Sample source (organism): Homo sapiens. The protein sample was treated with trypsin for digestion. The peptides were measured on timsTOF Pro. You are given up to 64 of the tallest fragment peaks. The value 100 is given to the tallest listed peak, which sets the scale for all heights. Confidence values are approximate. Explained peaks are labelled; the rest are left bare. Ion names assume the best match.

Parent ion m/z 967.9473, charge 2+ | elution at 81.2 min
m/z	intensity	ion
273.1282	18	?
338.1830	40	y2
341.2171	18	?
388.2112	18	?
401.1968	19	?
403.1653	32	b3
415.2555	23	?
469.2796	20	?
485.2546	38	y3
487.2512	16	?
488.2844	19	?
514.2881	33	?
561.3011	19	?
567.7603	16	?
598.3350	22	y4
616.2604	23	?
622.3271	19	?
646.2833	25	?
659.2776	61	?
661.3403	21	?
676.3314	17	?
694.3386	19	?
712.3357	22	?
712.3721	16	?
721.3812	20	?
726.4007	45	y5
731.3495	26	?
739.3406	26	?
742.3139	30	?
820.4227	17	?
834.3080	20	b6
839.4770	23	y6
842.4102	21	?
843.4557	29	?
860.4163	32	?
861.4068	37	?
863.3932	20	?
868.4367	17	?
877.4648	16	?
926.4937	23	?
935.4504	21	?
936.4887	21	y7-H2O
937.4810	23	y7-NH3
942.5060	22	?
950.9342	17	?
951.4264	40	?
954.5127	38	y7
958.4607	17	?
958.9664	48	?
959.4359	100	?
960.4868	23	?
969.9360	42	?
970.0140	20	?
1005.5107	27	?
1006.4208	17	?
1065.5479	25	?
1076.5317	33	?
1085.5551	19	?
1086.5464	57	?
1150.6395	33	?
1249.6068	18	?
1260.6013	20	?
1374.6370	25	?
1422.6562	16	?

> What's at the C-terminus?
Arginine [R].

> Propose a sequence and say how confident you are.
  (pyro)-QQYEQC(pam)M(ox)DLQLFYR, probability 0.90

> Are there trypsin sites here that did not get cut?
None were missed.

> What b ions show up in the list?
b3 and b6.

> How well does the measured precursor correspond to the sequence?
The error is +23.9 ppm, given a calculated m/z of 967.9242.

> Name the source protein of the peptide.
Spectrin alpha chain, non-erythrocytic 1 (SPTAN1, Q13813), residues 461 to 474.